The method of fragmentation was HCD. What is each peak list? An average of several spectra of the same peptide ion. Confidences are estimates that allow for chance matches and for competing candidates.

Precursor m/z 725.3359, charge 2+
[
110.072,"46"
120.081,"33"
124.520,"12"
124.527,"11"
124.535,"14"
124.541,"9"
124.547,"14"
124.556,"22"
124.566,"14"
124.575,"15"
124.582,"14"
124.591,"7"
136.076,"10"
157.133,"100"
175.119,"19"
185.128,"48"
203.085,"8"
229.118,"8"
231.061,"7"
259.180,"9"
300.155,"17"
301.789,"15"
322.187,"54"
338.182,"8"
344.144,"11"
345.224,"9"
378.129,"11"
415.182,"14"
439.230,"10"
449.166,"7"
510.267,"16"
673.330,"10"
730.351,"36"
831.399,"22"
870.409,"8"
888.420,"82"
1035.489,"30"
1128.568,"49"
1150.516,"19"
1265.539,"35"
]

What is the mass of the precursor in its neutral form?
First m/z − 1.00728, then × 2: 1448.657 Da.

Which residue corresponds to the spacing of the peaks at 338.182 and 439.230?
The spacing of 101.048 matches threonine (T), whose residue mass is 101.048.

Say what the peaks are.
y1 +R (175.12) | y2 +Y (338.18) | y3 +T (439.23) | y4 +A (510.27) | y5 +Y (673.33) | y6 +G (730.35) | y7 +T (831.40) | y8 +G (888.42) | y9 +F (1035.49) | y10 +D (1150.52) | y11 +D (1265.54) | b2 +AL (185.13) | b3 +D (300.16) | b4 +D (415.18) | y8-H2O (870.41) | a2 (157.13) | int LD (229.12) | int DD (231.06) | int LDD (344.14) | int DDF (378.13) | imm F (120.08) | imm Y (136.08)

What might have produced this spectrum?
* ALDDFGTGYATYR 99%

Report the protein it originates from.
Cyclic di-GMP phosphodiesterase PdeL (pdeL, P21514), residues 260 to 272.